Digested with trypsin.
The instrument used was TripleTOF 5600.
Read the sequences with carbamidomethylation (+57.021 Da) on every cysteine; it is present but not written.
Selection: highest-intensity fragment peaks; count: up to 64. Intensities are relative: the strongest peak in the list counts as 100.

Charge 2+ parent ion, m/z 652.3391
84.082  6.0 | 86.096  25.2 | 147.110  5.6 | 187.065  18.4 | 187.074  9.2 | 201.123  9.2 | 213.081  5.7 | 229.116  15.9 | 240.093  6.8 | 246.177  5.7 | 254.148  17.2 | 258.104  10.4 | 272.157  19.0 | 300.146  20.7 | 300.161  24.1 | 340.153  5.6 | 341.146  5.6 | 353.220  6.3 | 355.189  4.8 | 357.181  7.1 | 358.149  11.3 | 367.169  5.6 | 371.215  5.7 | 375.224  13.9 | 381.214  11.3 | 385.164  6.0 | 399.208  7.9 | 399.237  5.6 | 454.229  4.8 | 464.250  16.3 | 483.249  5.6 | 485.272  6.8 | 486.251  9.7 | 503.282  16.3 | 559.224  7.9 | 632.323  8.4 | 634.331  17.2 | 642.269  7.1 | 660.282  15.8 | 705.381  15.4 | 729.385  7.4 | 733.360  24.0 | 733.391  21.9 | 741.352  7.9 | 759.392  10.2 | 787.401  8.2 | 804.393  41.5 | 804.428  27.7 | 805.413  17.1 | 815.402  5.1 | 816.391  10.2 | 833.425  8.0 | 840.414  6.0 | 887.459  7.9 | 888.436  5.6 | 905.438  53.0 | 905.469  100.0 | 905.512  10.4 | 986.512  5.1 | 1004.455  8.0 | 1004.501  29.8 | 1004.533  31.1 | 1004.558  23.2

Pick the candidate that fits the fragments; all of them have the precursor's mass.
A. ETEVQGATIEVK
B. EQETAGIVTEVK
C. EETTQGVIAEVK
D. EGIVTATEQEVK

Answer: D (EGIVTATEQEVK). Ion matches (b and y): 3 for A, 4 for B, 3 for C and 10 for D.

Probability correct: 99%
What each peak is: 84.082: K-NH3 immonium | 86.096: L/I immonium | 147.110: y1 | 187.074: b2 | 246.177: y2 | 272.157: a3 | 300.161: b3 | 375.224: y3 | 381.214: b4-H2O | 485.272: y4-H2O | 486.251: y4-NH3 | 503.282: y4 | 632.323: y5 | 733.360: y6 | 887.459: y8-H2O | 888.436: y8-NH3 | 905.469: y8 | 986.512: y9-H2O | 1004.533: y9